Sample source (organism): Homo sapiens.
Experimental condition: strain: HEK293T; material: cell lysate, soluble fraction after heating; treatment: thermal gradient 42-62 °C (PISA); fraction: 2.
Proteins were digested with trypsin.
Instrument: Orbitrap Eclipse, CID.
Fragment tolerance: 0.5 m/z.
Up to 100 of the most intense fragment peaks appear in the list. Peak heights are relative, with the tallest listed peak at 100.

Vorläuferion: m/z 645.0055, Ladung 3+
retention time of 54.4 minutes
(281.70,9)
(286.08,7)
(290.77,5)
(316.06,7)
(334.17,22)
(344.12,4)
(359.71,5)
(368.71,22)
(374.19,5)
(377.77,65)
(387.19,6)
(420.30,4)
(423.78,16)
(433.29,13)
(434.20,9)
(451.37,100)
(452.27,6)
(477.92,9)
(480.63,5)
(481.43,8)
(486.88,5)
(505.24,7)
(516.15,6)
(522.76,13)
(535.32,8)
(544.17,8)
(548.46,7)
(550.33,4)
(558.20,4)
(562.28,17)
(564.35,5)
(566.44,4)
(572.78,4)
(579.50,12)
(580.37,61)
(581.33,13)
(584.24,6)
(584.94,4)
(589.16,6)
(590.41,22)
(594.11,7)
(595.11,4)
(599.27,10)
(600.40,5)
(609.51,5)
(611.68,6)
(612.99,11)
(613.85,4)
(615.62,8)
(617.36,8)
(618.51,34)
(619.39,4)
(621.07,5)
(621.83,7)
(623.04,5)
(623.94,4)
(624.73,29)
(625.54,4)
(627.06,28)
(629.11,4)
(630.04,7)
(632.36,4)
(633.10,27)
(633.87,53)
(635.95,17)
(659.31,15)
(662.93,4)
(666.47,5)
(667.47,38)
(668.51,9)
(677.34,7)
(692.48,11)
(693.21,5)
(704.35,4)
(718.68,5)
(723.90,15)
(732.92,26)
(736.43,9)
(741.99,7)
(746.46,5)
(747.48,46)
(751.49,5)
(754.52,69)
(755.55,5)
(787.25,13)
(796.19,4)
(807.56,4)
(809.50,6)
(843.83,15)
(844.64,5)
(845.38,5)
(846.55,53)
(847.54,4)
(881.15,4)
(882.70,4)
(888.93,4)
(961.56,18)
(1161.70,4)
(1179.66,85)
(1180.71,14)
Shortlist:
  (+304.21)-EALEVDW(+31.99)SSEK(+304.21) (fairly high, 90%)
Explained intensity: 60% | Backbone bonds with an ion: 8 of 10 | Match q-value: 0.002 | Source protein: SUMO-activating enzyme subunit 1 (SAE1, Q9UBE0) | Measured neutral mass: 1931.995 Da
Fragment annotation: y(1) = 451.37 | b(7) = 1179.66 | y(4) = 754.52 | y(4) 2+ = 377.77 | y(2) = 580.37 | b(5) = 846.55 | b(8) 2+ = 633.87 | b(4) = 747.48 | y(3) = 667.47 | b(3) = 618.51 | b(10)-H2O 2+ = 732.92 | y(3) 2+ = 334.17 | a(3) or b(7) 2+ = 590.41 | b(6) = 961.56 | b(5) 2+ = 423.78 | b(7) isotope = 1180.71 | y(1)-H2O = 433.29 | y(2) isotope = 581.33 | y(4)-H2O = 736.43 | y(5)-H2O 2+ = 477.92 | y(3) isotope = 668.51 | y(6) 2+ = 544.17 | y(6)-H2O 2+ = 535.32 | b(9) 2+ = 677.34 | y(1) isotope = 452.27 | y(4) isotope = 755.55 | y(5) 2+ = 486.88 | b(5) isotope = 847.54 | b(3) isotope = 619.39